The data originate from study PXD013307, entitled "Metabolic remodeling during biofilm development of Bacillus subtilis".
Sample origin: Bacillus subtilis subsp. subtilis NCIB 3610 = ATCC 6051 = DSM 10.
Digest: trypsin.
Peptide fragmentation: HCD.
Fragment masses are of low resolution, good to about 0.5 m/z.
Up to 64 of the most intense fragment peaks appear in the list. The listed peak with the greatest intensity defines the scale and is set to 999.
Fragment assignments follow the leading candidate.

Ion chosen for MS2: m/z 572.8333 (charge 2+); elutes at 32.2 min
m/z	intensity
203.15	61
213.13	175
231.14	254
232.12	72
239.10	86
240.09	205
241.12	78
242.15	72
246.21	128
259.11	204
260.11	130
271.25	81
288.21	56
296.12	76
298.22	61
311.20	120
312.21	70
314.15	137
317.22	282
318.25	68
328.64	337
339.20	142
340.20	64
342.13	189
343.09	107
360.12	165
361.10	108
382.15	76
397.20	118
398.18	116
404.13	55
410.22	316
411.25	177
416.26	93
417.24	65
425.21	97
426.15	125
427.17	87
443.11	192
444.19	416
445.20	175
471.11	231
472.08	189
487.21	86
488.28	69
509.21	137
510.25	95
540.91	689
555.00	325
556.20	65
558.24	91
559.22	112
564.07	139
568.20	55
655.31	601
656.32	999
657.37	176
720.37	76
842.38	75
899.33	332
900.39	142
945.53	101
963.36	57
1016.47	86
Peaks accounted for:
mz,ion
246.21,y2
317.22,y3
559.22,y5
945.53,y9
1016.47,y10
271.25,b3
899.33,b9
568.20,b6-H2O
564.07,parent-H2O++
900.39,b9 13C
Proposed sequence: KAADSILEAVK (99%)
Modifications: none
Monoisotopic mass: 1143.6499 Da
Intensity explained: 14%
Cleavages seen: 6 of 10
Protein: Uncharacterized UDP-glucosyltransferase YojK (yojK, O31853)
Residues the ladder does not order: D4-I6, L7-E8, V10-K11